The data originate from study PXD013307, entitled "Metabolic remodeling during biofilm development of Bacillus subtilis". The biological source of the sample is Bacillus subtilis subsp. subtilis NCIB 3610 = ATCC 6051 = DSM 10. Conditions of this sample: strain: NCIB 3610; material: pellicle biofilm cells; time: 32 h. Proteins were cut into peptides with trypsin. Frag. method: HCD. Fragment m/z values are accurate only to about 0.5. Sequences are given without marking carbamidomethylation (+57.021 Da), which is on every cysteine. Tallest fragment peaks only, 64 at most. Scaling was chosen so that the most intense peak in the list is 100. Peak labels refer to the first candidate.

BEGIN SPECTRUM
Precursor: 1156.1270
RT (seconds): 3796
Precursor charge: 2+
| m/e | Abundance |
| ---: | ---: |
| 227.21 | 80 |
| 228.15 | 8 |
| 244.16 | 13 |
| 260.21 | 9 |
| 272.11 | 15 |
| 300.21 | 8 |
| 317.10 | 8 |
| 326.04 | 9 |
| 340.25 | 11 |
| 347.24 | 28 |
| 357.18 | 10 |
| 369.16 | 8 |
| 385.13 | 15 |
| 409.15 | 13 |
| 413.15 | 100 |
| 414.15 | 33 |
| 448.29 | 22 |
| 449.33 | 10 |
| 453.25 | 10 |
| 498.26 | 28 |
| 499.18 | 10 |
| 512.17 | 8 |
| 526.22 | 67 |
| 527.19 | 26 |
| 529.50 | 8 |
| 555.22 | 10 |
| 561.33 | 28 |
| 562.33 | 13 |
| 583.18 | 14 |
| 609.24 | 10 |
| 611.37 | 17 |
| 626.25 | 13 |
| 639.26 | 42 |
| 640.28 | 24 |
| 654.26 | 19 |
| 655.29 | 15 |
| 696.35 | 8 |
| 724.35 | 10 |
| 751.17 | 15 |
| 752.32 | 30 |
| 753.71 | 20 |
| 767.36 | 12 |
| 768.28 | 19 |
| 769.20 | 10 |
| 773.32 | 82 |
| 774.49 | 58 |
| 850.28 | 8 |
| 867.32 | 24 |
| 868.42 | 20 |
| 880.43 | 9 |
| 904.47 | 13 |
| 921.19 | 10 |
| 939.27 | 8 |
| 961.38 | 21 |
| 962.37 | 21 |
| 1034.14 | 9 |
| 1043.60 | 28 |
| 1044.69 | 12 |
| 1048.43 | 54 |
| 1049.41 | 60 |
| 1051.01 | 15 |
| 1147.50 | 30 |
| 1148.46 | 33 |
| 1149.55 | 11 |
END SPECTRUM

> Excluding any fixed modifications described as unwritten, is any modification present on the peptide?
No, nothing to report.

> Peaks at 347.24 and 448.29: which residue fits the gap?
The distance between the peaks is 101.05, which fits the residue mass of threonine (T), 101.05.

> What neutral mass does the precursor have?
Take the m/z, subtract 1.00728, multiply what remains by 2, and you get 2310.239 Da.

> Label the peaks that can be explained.
b2 = 227.21; y2 = 260.21; y3 = 347.24; y4 = 448.29; b4 = 453.25; y5 = 561.33; y5 13C = 562.33; b5 = 639.26; a6 = 724.35; b6 = 752.32; y7 = 773.32; b8 = 880.43; y8 = 904.47; y9 = 961.38; y10 = 1048.43; y11 = 1147.50

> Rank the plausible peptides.
ILPEWLGANVAVSGMPDLTSLK (very strong)

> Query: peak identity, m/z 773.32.
The ion observed at m/z 773.32 is y7. It represents the last 7 residues (PDLTSLK), charge 1+.